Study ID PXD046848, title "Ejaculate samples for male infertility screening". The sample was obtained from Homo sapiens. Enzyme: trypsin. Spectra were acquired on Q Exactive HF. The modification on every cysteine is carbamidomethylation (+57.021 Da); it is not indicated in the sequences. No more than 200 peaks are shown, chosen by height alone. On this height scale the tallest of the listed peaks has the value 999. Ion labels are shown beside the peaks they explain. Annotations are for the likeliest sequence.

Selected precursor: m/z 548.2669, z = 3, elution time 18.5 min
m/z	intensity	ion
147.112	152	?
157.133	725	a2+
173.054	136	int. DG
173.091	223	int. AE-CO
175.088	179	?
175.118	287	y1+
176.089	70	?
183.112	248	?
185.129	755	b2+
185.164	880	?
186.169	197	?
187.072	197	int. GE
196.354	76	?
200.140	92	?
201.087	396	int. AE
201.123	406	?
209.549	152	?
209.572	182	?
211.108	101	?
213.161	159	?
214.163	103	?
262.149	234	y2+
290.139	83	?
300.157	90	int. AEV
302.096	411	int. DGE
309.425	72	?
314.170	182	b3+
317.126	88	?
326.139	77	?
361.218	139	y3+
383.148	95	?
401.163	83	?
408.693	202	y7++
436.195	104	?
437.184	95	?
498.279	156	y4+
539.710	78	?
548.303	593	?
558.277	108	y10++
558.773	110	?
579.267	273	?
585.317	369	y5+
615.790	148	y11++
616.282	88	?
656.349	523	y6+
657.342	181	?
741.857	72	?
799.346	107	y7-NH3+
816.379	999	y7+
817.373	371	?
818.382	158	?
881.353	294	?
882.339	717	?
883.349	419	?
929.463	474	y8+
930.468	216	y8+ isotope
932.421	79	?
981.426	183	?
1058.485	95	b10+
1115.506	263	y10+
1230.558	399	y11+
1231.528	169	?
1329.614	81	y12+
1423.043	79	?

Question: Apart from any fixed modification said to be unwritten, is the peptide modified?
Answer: No, there is none to report.

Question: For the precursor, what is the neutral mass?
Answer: The m/z less the proton mass (1.00728), all multiplied by 3, is 1641.779 Da.

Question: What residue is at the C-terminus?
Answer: R = arginine.

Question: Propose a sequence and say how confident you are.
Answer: IAEVDGEICASHVSR (99%)

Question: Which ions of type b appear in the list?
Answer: b2, b3 and b10.

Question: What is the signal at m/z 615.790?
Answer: Assignment for m/z 615.790: y11++, i.e. the last 11 residues (DGEICASHVSR), charge 2+.